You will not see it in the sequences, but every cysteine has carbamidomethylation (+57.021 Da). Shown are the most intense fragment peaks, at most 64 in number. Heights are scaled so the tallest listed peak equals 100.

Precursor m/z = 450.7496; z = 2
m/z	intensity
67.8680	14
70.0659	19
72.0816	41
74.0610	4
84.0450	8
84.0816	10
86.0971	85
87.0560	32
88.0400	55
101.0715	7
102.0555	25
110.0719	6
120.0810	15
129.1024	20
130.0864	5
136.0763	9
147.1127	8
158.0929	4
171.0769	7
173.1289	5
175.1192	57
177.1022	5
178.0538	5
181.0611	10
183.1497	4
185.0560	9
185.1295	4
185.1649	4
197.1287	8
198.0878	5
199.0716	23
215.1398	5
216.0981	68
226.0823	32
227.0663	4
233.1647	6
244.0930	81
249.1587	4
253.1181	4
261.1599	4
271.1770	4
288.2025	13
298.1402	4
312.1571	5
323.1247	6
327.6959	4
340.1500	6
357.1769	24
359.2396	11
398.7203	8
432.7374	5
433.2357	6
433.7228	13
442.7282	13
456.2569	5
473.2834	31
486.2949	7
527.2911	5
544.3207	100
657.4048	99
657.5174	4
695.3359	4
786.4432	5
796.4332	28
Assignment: NELANAIR
Reliability: very strong, 99%
Lower-ranked matches: nothing close
Mods: none | Elemental formula: C37H65N13O13 | Theoretical neutral mass: 899.4825 Da | Precursor mass error: +2.4 ppm | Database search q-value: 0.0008 | Measured neutral mass: 899.485 Da
Interpreted peaks: Imm-E-H2O at 84.0450, Imm-L/I at 86.0971, a1 at 87.0560, Imm-E at 102.0555, y1-NH3 at 158.0929, y1 at 175.1192, int LA at 185.1295, a2 at 216.0981, b2-H2O at 226.0823, b2-NH3 at 227.0663, b2 at 244.0930, y2-NH3 at 271.1770, y2 at 288.2025, b3-NH3 at 340.1500, b3 at 357.1769, y3 at 359.2396, y4-NH3 at 456.2569, y4 at 473.2834, y5-NH3 at 527.2911, y5 at 544.3207, y6 at 657.4048, y7 at 786.4432

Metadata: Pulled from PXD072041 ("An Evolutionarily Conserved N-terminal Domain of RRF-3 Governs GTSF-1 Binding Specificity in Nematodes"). Species in the dataset: Caenorhabditis briggsae and Pristionchus pacificus. Experimental condition: material: whole animals (gravid adults); genotype: wild type; treatment: IgG control (rabbit IgG); time: adult; extract: immunoprecipitation. Protein digestion was performed with trypsin. MS2 spectra: HCD, acquired on Q Exactive Plus.